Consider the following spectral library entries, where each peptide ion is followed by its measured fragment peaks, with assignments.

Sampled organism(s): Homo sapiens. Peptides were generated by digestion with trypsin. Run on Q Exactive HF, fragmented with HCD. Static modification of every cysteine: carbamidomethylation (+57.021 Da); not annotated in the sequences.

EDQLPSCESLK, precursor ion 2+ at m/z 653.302
peak 101.071 44 (Imm-Q)
peak 102.055 10 (a1)
peak 110.071 15
peak 120.081 5
peak 129.102 7 (y1-18)
peak 147.113 5 (y1)
peak 171.112 4
peak 173.055 4
peak 175.118 6
peak 197.128 7
peak 199.071 6
peak 214.155 8 (internal-QL-28)
peak 217.081 4 (a2)
peak 227.066 22 (b2-18)
peak 231.112 13
peak 242.149 4 (internal-QL)
peak 244.092 27 (internal-DQ)
peak 245.076 6 (b2)
peak 255.145 5
peak 259.091 4
peak 262.102 4
peak 286.138 18
peak 303.213 16
peak 327.127 6
peak 337.111 6
peak 338.097 6
peak 344.194 6
peak 347.228 8 (y3)
peak 355.123 48 (b3-18)
peak 357.223 15
peak 363.200 14
peak 372.193 18
peak 372.707 5
peak 373.134 28 (b3)
peak 377.111 4 (internal-SCE)
peak 383.154 5
peak 410.694 9 (y7^2+)
peak 429.214 4
peak 429.716 4
peak 458.230 4 (y8-18^2+)
peak 474.163 5 (internal-PSCE)
peak 485.319 18
peak 514.770 4
peak 561.195 5 (internal-PSCES)
peak 614.361 18
peak 632.372 7
peak 636.304 7 (y5)
peak 643.819 9
peak 646.283 5
peak 656.264 7
peak 674.278 5 (internal-PSCESL)
peak 723.330 9 (y6)
peak 725.388 4
peak 743.399 19
peak 761.411 9
peak 787.357 7
peak 802.372 7 (y7-18)
peak 820.383 100 (y7)
peak 858.430 8
peak 876.437 5
peak 897.435 5
peak 898.427 5
peak 915.451 25 (y8-18)
peak 933.463 20 (y8)
Confidence in the match: very high, 99%

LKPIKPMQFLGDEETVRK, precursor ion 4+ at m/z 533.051
peak 175.119 34
peak 183.113 8
peak 183.149 42
peak 200.139 26
peak 201.105 15
peak 201.123 13
peak 211.144 21
peak 213.086 8
peak 217.081 8
peak 228.134 8
peak 229.099 17
peak 233.164 11
peak 242.186 19 (b2)
peak 245.076 7
peak 252.170 13 (y4^2+)
peak 257.160 9
peak 260.106 9
peak 274.187 27
peak 303.213 7 (y2)
peak 307.684 7 (y5-18^2+)
peak 339.238 22 (b3)
peak 357.158 43 (internal-PMQ)
peak 358.209 8
peak 366.218 8
peak 372.202 8 (y6-18^2+)
peak 375.233 81
peak 399.225 9
peak 402.281 7 (y3)
peak 413.713 9
peak 450.274 12
peak 503.327 10 (y4)
peak 504.278 8
peak 597.298 8
peak 598.333 8
peak 615.304 32
peak 632.367 24 (y5)
peak 633.311 34
peak 634.322 7
peak 695.393 10 (internal-PIKPMQ)
peak 743.404 15 (y6-18)
peak 745.403 7
peak 748.347 13
peak 761.410 45 (y6)
peak 775.380 12 (y13^2+)
peak 775.890 15
peak 787.353 18
peak 789.359 7
peak 805.362 63
peak 826.416 8
peak 830.454 9
peak 839.427 16 (y14^2+)
peak 842.453 16
peak 843.467 11
peak 858.449 11
peak 876.441 20 (y7)
peak 915.457 9 (y8-18)
peak 916.444 9 (y8-17)
peak 918.452 12
peak 933.461 100 (y8)
peak 1046.550 20 (y9)
peak 1143.576 7
peak 1193.610 19 (y10)
peak 1304.652 8 (y11-17)
peak 1321.672 11 (y11)
Confidence in the match: very high, 99%